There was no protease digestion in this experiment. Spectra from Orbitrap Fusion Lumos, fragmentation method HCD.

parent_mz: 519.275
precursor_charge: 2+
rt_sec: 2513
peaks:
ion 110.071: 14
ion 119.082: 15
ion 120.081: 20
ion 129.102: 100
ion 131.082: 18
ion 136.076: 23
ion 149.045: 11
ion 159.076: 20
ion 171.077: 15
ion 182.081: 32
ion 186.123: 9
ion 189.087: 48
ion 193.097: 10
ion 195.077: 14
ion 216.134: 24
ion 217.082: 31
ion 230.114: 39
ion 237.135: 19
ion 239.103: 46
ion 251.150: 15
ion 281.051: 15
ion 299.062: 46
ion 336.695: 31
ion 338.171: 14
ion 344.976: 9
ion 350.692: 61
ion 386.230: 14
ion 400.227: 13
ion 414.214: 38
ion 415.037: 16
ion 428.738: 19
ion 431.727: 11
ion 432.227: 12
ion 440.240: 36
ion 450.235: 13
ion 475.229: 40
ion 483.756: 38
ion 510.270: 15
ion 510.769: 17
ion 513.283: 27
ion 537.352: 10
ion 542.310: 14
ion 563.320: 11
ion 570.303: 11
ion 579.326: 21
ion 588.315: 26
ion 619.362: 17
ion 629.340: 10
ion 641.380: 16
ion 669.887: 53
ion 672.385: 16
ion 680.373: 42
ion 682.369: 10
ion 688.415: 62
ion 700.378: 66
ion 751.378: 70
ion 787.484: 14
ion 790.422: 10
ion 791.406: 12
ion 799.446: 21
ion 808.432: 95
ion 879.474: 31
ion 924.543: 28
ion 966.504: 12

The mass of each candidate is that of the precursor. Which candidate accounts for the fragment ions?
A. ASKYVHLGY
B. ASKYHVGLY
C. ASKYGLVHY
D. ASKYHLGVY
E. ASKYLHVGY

Answer: E
Per candidate, the matched b and y ions number 13 for A, 10 for B, 10 for C, 13 for D and 18 for E.

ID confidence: confident
Peak assignments:
751.378,y(6)
700.378,b(6)
350.692,b(6)^2
239.103,y(2)
475.229,y(4)
414.214,YLH internal
483.756,y(8)^2
440.240,y(7)^2
182.081,y(1)
879.474,y(7)
513.283,YLHV internal
588.315,y(5)
216.134,SK internal
136.076,Imm-Y
799.446,b(7)
159.076,b(2)
237.135,HV internal
428.738,b(8)^2
131.082,a(2)
510.769,precursor-H2O^2 isotope
672.385,a(6)
510.270,precursor-H2O^2
251.150,LH internal
338.171,y(3)
542.310,KYLH internal
110.071,Imm-H
400.227,b(7)^2
450.235,b(4)
966.504,y(8)
432.227,b(4)-H2O
431.727,y(7)-NH3^2
563.320,b(5)
682.369,b(6)-H2O